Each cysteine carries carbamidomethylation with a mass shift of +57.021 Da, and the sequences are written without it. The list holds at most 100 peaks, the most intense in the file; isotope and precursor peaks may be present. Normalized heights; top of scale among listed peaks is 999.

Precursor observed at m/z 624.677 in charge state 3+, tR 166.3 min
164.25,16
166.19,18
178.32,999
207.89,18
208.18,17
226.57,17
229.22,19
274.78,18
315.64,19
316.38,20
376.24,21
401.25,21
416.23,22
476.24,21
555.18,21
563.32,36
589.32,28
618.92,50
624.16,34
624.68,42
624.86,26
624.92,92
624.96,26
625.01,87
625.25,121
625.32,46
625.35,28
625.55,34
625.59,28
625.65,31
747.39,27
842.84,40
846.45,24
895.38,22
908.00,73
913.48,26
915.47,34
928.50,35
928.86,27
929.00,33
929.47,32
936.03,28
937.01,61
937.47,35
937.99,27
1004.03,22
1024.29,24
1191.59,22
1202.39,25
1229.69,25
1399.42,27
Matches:
  ALGADCVLLIVSALDDVK 90%
Mods: only the fixed ones; Chemical formula: C82H142N20O27S; Theoretical neutral mass: 1871.0074 Da; Matched intensity: 6%; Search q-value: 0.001; Residues the ladder does not order: A1-I10, D15-K18
Labelled peaks: 476.24 is y4; 589.32 is y5; 624.68 is precursor^3; 747.39 is y7; 846.45 is y8; 1229.69 is c12

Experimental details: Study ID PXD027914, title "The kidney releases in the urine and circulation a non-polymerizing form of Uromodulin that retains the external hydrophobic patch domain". The sample: organism: Homo sapiens; method: Orbitrap Fusion Lumos, trypsin digest, EThcD. The peptides result from digestion with trypsin. Fragmented by EThcD.